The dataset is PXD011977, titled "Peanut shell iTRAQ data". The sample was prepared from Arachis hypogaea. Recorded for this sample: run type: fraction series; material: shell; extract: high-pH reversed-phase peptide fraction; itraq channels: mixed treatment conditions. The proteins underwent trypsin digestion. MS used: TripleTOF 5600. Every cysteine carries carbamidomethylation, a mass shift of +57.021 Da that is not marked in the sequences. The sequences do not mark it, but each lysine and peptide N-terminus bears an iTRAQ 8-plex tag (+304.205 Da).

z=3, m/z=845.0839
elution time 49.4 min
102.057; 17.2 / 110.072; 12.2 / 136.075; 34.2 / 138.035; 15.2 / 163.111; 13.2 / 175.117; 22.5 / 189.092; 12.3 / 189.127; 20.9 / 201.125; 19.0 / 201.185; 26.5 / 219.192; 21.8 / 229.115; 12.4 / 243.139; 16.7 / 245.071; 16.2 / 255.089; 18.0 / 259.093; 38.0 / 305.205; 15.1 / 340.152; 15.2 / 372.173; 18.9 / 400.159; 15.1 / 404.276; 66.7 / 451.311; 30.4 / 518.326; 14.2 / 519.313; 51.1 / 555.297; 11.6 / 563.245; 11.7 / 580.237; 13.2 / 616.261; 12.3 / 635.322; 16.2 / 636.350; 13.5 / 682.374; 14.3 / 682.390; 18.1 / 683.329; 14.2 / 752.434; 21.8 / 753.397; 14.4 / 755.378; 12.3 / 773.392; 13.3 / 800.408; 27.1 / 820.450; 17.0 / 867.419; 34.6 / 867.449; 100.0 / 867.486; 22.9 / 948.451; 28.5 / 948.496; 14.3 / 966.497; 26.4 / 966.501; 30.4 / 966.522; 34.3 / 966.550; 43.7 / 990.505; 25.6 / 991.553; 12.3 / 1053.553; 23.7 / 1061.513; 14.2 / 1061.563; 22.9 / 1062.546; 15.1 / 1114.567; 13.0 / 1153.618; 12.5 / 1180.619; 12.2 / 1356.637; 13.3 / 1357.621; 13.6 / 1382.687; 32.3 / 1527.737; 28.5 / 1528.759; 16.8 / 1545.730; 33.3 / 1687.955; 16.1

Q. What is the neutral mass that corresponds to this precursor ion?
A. The neutral mass is 2532.230 Da, from (m/z − 1.00728) × 3.

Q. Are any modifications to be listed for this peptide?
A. Reportable modification: yes; deamidation on N2.

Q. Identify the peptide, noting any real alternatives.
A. VN[+0.9840]YANVSTNNYALDEIEEVA - highly likely, 95%

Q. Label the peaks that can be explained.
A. y2 +VA = 189.127; b1 +V = 404.276; b2 +N[+0.9840] = 519.313; b3 +Y = 682.374; b4 +A = 753.397; b5 +N = 867.449; b6 +V = 966.522; b7 +S = 1053.553; b10 +TNN = 1382.687; b11 +Y = 1545.730; b6-H2O = 948.496; b11-H2O = 1527.737; imm. E = 102.057; imm. Y = 136.075

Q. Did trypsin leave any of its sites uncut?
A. None were missed.

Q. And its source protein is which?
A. Photosystem I reaction center subunit IV A (Ahy_A02g008241, A0A445EE04), residues 204 to 223 (not unique: other genes encoding it, 2).

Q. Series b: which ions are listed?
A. b1, b2, b3, b4, b5, b6, b7, b10 and b11.

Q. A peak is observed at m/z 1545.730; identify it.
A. m/z 1545.730, ion b11, the first 11 residues (VNYANVSTNNY), charge 1+.